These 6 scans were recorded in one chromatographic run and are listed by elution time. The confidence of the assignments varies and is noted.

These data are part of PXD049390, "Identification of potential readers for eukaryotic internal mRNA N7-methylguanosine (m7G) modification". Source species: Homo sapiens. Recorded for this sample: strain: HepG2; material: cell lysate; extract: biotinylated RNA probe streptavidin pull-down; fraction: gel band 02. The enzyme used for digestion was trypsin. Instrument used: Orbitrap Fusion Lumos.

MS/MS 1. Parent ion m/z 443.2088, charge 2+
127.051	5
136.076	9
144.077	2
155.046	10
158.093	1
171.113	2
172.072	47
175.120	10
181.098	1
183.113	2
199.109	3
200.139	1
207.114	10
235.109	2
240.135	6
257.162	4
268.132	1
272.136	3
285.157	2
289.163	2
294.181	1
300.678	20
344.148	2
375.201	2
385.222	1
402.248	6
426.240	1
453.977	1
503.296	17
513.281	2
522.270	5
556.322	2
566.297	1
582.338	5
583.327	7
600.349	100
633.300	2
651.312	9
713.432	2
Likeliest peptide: AYEFAER
Posterior probability: 0.65
Ions assigned: 136.08: imm. Y, 158.09: y1-NH3, 175.12: y1, 207.11: a2, 235.11: b2, 375.20: y3, 522.27: y4, 633.30: y5-H2O, 651.31: y5

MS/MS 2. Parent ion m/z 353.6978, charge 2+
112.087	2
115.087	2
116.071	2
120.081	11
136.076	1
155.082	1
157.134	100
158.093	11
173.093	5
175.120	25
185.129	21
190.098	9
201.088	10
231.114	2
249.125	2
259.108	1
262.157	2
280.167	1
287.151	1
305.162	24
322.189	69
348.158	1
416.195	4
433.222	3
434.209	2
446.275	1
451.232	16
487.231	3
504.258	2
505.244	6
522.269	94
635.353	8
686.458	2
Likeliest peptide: none found

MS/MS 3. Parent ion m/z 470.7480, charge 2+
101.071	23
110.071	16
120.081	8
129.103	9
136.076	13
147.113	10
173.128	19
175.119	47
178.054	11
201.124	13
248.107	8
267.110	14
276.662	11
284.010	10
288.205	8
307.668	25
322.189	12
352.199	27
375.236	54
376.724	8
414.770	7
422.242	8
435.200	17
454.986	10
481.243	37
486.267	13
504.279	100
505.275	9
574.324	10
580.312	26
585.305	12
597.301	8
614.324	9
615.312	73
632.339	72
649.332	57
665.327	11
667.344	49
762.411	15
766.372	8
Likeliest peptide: unassigned

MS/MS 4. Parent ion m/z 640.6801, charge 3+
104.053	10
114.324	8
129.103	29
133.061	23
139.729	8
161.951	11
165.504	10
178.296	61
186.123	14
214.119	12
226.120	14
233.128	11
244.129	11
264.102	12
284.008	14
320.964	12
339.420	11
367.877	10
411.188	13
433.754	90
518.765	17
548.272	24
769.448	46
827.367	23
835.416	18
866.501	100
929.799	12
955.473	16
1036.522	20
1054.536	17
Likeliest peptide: C[Carbamidomethyl]LHSLTDKVPPSPELVK
Posterior probability: 0.90
Protein match: Symplekin (SYMPK, Q92797); Organism: Homo sapiens; Residues the ladder does not order: C1-H3, S4-D7, P11-K17
Ions assigned: 129.10: y1-H2O, 244.13: internal DK, 411.19: b3, 433.75: y8²⁺, 518.77: b9-H2O²⁺, 769.45: y7, 827.37: b7, 866.50: y8, 955.47: b8, 1036.52: b9-H2O, 1054.54: b9

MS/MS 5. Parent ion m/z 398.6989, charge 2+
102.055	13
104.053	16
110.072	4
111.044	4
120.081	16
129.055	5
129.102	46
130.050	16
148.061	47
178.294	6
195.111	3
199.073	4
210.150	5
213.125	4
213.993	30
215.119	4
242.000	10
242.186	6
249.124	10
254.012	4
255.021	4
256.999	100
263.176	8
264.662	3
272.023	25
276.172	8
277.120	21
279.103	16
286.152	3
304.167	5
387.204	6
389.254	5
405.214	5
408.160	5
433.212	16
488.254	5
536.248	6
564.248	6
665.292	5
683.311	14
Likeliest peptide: no peptide assigned

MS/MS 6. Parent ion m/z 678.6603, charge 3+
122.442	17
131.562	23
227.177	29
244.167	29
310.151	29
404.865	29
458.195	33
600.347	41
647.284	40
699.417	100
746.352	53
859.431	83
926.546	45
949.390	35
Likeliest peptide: GM[Oxidation]GM[Oxidation]NSPELLLLVENC[Carbamidomethyl]PK
Posterior probability: 0.90
Protein match: Symplekin (SYMPK, Q92797); Organism: Homo sapiens; Residues the ladder does not order: G1-L9, E14-C16, P17-K18
Ions assigned: 227.18: internal LL, 244.17: y2, 647.28: y5, 746.35: y6, 859.43: y7, 949.39: b9